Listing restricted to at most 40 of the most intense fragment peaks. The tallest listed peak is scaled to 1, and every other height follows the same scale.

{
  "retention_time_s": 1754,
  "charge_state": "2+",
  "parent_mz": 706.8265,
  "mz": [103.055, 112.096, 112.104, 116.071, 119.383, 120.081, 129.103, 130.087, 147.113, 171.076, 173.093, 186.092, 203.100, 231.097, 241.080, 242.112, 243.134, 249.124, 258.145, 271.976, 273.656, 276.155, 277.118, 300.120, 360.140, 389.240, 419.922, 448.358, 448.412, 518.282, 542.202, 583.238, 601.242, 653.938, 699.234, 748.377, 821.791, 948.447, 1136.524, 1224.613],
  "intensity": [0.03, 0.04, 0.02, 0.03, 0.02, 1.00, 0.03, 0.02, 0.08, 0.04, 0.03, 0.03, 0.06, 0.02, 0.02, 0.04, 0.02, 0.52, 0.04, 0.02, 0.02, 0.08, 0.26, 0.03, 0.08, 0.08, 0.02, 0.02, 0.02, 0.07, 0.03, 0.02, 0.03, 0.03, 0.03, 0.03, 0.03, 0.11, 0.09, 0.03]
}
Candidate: FESTAETEEIEK
Confidence in the match: 0.99
Error: +2.1 ppm
Cleavages seen: 7 of 11
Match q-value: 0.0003
Observed mass: 1411.638 Da
Order not fixed by the main ion series: F1-E2, S3-T4, A5-E6, T7-E8
Fragment assignments: 120.08 (F immonium); 249.12 (a(2)); 277.12 (b(2)); 948.45 (y(8)); 1136.52 (y(10)); 276.16 (y(2)); 389.24 (y(3)); 147.11 (y(1)); 360.14 (int. ETE); 518.28 (y(4)); 203.10 (int. ET-CO); 258.15 (y(2)-H2O); 748.38 (y(6)); 129.10 (y(1)-H2O); 173.09 (int. TA); 231.10 (int. ET); 130.09 (y(1)-NH3); 243.13 (int. EI)

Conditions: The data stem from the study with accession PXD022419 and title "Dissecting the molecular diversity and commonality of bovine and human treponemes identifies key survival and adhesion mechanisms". Sample conditions: organism: Treponema pedis; material: cell pellet. Protein digestion was performed with trypsin. MS instrument: Q Exactive.